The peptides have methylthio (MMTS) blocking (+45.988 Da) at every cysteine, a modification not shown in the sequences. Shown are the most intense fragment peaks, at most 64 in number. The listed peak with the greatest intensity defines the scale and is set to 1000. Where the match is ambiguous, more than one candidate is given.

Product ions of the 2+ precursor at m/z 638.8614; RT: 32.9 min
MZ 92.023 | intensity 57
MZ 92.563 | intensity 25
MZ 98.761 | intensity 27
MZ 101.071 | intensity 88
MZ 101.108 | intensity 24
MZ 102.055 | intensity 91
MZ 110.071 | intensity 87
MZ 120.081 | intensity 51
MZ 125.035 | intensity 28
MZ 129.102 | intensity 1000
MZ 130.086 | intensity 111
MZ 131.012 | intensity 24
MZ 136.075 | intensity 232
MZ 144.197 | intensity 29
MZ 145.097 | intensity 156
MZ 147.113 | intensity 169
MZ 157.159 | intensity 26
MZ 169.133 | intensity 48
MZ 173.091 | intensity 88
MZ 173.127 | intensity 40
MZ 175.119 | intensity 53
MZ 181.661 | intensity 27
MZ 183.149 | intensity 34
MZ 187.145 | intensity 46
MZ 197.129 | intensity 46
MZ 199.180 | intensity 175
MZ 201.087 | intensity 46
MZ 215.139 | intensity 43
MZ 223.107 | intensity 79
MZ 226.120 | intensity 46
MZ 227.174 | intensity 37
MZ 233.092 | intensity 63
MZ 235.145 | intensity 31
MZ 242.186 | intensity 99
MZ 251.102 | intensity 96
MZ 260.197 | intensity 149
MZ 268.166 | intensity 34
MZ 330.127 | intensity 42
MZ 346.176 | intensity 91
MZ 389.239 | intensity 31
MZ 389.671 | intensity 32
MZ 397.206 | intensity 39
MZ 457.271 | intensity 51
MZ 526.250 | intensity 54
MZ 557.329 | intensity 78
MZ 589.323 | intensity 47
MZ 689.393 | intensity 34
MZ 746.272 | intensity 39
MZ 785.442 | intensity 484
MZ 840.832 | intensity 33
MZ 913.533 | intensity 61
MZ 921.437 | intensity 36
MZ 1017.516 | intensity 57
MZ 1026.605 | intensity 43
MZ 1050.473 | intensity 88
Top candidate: YSLKPVAEELK
Probability correct: 99%
Alternative assignments: nothing close
Modified residues: none
Chemical formula: C59H97N13O18
Monoisotopic mass: 1275.7075 Da
Matched intensity: 65%
Cleavages seen: 7 of 10
Protein match: Phosphoglycerate kinase (LOC103510946, A0A1S3D5F9)
Location: 74-84
Observed mass: 1275.708 Da
Fragment ions: imm(K) 101.11 | imm(E) 102.06 | y(1)-H2O 129.10 | y(1)-NH3 130.09 | imm(Y) 136.08 | y(1) 147.11 | a(2) 223.11 | b(2)-H2O 233.09 | y(2)-H2O 242.19 | b(2) 251.10 | y(2) 260.20 | int. PVA 268.17 | int. AEE 330.13 | b(3)-H2O 346.18 | y(3) 389.24 | int. PVAE 397.21 | y(8)++ 457.27 | int. PVAEE 526.25 | y(10)++ 557.33 | y(7) 785.44 | y(8) 913.53 | b(9) 1017.52

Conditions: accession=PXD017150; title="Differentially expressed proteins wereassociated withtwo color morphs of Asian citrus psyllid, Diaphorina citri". The analysed material came from Diaphorina citri. The protease used was trypsin. MS/MS acquired on Q Exactive.